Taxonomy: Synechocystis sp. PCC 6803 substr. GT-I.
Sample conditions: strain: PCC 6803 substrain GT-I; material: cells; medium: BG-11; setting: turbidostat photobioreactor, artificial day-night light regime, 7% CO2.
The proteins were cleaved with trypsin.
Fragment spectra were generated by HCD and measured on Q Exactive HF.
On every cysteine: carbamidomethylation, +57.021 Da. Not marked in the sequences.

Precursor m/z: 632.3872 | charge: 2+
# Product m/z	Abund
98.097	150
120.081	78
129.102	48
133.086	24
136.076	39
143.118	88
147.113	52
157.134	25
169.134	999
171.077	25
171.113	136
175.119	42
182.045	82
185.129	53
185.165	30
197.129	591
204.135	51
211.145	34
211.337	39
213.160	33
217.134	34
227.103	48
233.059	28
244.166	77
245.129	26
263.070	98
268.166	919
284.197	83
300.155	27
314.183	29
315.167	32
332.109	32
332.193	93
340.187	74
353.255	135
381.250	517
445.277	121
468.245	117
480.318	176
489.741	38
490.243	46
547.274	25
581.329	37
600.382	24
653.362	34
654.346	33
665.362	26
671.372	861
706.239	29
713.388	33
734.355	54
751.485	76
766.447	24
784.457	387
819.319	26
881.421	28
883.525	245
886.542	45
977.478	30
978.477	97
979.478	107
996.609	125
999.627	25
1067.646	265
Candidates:
  (+26)-AVALVIPELQGK 0.90
Theoretical neutral mass: 1262.7598 Da; Error: +0.0 ppm; Bond coverage: 9 of 11; Source protein: Glyceraldehyde-3-phosphate dehydrogenase 2 (gap2, P80505); Neutral mass: 1262.760 Da; Residues the ladder does not order: A1-V2, P7-E8
Peak identities:
y1: 147.113
y2: 204.135
y3: 332.193
y4: 445.277
y6: 671.372
y7: 784.457
y8: 883.525
y9: 996.609
y10: 1067.646
b2: 197.129
b3: 268.166
b4: 381.250
b5: 480.318
y1-H2O: 129.102
y3-H2O: 314.183
y3-NH3: 315.167
y6-H2O: 653.362
y6-NH3: 654.346
y7-H2O: 766.447
a2: 169.134
a4: 353.255
int VA-CO: 143.118
int AL-CO: 157.134
int VA: 171.113
int AL: 185.129
int LV-CO: 185.165
int IP: 211.145
int LV: 213.160
int PE: 227.103
int VAL: 284.197
int IPE: 340.187
int PELQ: 468.245